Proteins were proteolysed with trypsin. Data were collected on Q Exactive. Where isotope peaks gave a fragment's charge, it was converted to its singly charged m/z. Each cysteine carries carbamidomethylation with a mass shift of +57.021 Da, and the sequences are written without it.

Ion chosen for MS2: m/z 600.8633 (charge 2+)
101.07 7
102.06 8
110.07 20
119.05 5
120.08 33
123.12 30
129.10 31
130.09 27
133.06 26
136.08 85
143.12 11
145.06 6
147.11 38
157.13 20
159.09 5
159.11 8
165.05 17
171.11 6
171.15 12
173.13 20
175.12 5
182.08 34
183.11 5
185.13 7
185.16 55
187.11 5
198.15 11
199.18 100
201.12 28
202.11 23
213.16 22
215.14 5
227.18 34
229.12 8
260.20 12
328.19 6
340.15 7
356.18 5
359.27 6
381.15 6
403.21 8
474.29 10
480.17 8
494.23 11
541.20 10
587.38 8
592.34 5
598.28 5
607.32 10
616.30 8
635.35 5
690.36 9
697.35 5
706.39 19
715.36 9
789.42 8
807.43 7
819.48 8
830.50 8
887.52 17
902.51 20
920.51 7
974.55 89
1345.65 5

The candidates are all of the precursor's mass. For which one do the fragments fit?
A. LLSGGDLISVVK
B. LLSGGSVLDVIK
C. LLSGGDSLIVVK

B, sequence LLSGGSVLDVIK. Matches (b and y ions) = 5 for A, 9 for B and 5 for C.

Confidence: near certain
Identified fragments: 129.10 [y1-18], 130.09 [y1-17], 147.11 [y1], 199.18 [a2], 227.18 [b2], 260.20 [y2], 328.19 [int(VLD)], 359.27 [y3], 474.29 [y4], 587.38 [y5], 592.34 [p-17(2+)], 830.50 [y8], 887.52 [y9], 974.55 [y10]